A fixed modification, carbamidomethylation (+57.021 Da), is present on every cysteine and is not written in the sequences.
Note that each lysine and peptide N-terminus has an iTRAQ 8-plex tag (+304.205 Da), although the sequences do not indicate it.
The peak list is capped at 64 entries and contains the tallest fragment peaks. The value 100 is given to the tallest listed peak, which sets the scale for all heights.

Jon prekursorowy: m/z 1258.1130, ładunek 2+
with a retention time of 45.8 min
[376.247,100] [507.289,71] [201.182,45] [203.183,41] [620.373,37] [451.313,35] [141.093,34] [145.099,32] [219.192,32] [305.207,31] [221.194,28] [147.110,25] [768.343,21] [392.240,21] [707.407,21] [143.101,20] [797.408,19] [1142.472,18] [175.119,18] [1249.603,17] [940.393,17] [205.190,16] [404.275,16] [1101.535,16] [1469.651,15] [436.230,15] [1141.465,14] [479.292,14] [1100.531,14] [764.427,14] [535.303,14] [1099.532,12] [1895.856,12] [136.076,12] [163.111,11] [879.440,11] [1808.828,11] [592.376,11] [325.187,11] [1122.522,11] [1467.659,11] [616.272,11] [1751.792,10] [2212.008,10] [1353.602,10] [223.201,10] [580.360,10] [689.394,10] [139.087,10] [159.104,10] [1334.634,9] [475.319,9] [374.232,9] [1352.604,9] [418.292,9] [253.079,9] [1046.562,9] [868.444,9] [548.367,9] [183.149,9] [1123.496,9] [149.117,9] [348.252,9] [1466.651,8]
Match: AMLSGPGQFAENETNEVNFR (firm, 99%)
Chemical formula: C101[13C]7H167N30[15N]O36S; Theoretical neutral mass: 2514.2116 Da; Error: -0.1 ppm; Intensity explained: 37%; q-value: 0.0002; Species: Penaeus vannamei; Observed mass: 2514.211 Da; Order not shown by the fragments: P6-Q8, F9-E11, N12-E13, T14-E16, N18-F19
Matched peaks: 175.119 y1, 436.230 y3, 535.303 y4, 879.440 y7, 1122.522 y9, 1469.651 y12, 1751.792 y15, 1808.828 y16, 1895.856 y17, 376.247 b1, 507.289 b2, 620.373 b3, 707.407 b4, 764.427 b5, 1046.562 b8, 689.394 b4-H2O, 348.252 a1, 479.292 a2, 592.376 a3, 1249.603 p-NH3^2

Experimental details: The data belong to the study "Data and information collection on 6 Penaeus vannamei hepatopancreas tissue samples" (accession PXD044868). The sample was sourced from Penaeus vannamei. Conditions of this sample: material: hepatopancreas; treatment: white spot syndrome virus infection; time: 12 h post infection. Proteolysis: trypsin. Analysis was carried out on Q Exactive HF.